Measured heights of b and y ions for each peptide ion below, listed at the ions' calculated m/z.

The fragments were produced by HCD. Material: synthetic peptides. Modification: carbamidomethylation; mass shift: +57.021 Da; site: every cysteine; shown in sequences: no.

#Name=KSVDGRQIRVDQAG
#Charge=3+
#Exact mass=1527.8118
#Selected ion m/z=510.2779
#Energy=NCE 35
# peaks
x = 886.474 intensity = 1.0 label = y8; x = 700.866 intensity = 100.0 label = y13(2+); x = 691.879 intensity = 9.0 label = b12(2+); x = 657.350 intensity = 26.0 label = y12(2+); x = 645.331 intensity = 1.0 label = y6; x = 627.849 intensity = 12.0 label = b11(2+)
x = 607.815 intensity = 39.0 label = y11(2+); x = 550.302 intensity = 61.0 label = y10(2+); x = 521.791 intensity = 1.0 label = y9(2+); x = 430.230 intensity = 4.0 label = b4; x = 275.135 intensity = 2.0 label = y3; x = 216.134 intensity = 2.0 label = b2
x = 147.076 intensity = 5.0 label = y2

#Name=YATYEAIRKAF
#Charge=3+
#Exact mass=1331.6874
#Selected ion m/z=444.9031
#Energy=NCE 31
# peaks
x = 997.547 intensity = 11.8 label = y8; x = 834.483 intensity = 55.9 label = y7; x = 705.441 intensity = 55.9 label = y6; x = 634.404 intensity = 29.4 label = y5; x = 585.319 intensity = 70.6 label = y10(2+); x = 549.801 intensity = 100.0 label = y9(2+)
x = 521.319 intensity = 52.9 label = y4; x = 499.277 intensity = 55.9 label = y8(2+); x = 417.745 intensity = 26.5 label = y7(2+); x = 353.224 intensity = 17.7 label = y6(2+); x = 336.155 intensity = 5.9 label = b3; x = 261.163 intensity = 5.9 label = y4(2+)
x = 237.123 intensity = 76.5 label = y2; x = 235.108 intensity = 29.4 label = b2

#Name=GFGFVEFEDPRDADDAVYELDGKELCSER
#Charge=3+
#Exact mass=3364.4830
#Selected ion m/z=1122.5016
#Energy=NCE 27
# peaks
x = 1867.813 intensity = 4.8 label = b17; x = 1498.684 intensity = 7.9 label = y12; x = 1479.159 intensity = 4.8 label = y25(2+); x = 1429.625 intensity = 9.5 label = y24(2+); x = 1365.103 intensity = 12.7 label = y23(2+); x = 1335.621 intensity = 9.5 label = y11
x = 1291.569 intensity = 4.8 label = y22(2+); x = 1227.048 intensity = 3.2 label = y21(2+); x = 1206.578 intensity = 7.9 label = y10; x = 1194.519 intensity = 4.8 label = b21(2+); x = 1169.534 intensity = 100.0 label = y20(2+); x = 1093.494 intensity = 20.6 label = y9
x = 1028.436 intensity = 28.6 label = b9; x = 1015.942 intensity = 4.8 label = b18(2+); x = 985.444 intensity = 3.2 label = y17(2+); x = 978.467 intensity = 19.0 label = y8; x = 934.410 intensity = 4.8 label = b17(2+); x = 921.446 intensity = 6.3 label = y7
x = 913.409 intensity = 4.8 label = b8; x = 892.412 intensity = 3.2 label = y15(2+); x = 884.876 intensity = 6.3 label = b16(2+); x = 834.898 intensity = 7.9 label = y14(2+); x = 799.380 intensity = 4.8 label = y13(2+); x = 793.351 intensity = 14.3 label = y6
x = 784.366 intensity = 4.8 label = b7; x = 749.846 intensity = 9.5 label = y12(2+); x = 668.314 intensity = 3.2 label = y11(2+); x = 664.308 intensity = 9.5 label = y5; x = 637.298 intensity = 6.3 label = b6; x = 603.793 intensity = 6.3 label = y10(2+)
x = 551.224 intensity = 3.2 label = y4; x = 547.251 intensity = 3.2 label = y9(2+); x = 508.255 intensity = 7.9 label = b5; x = 489.737 intensity = 11.1 label = y8(2+); x = 409.187 intensity = 4.8 label = b4; x = 391.194 intensity = 4.8 label = y3
x = 262.119 intensity = 4.8 label = b3; x = 205.097 intensity = 3.2 label = b2; x = 175.119 intensity = 6.3 label = y1